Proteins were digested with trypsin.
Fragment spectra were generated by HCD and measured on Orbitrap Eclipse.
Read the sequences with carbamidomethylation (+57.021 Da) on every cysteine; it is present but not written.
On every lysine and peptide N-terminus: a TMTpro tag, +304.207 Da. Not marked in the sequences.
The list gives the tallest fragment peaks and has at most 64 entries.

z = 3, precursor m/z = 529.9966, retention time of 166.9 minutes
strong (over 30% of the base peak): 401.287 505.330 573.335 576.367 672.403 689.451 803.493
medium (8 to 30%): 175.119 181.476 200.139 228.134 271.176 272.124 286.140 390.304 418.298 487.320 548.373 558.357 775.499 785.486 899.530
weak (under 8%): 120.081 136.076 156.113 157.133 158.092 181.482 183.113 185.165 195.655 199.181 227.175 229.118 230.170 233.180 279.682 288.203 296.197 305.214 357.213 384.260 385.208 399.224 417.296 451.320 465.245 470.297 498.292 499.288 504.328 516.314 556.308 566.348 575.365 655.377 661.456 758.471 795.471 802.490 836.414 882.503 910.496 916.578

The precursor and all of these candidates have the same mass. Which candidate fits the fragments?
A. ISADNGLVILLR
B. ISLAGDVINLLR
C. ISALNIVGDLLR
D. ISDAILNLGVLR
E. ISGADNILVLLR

Answer: C
Number of matched b and y ions: 6 for A, 7 for B, 14 for C, 4 for D and 5 for E.

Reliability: secure, 99%
Ion assignments:
175.12  y1 +R
288.20  y2 +L
401.29  y3 +L
516.31  y4 +D
573.34  y5 +G
672.40  y6 +V
785.49  y7 +I
899.53  y8 +N
418.30  b1 +I
505.33  b2 +S
576.37  b3 +A
689.45  b4 +L
803.49  b5 +N
916.58  b6 +I
158.09  y1-NH3
271.18  y2-NH3
384.26  y3-NH3
499.29  y4-NH3
556.31  y5-NH3
655.38  y6-NH3
882.50  y8-NH3
498.29  y9-NH3++
487.32  b2-H2O
558.36  b3-H2O
390.30  a1
548.37  a3
661.46  a4
775.50  a5
199.18  int LL-CO
200.14  int LN-CO
227.18  int LL
228.13  int LN
229.12  int DL
272.12  int VGD
286.14  int GDL
385.21  int IVGD
399.22  int GDLL
305.21  cleaved tag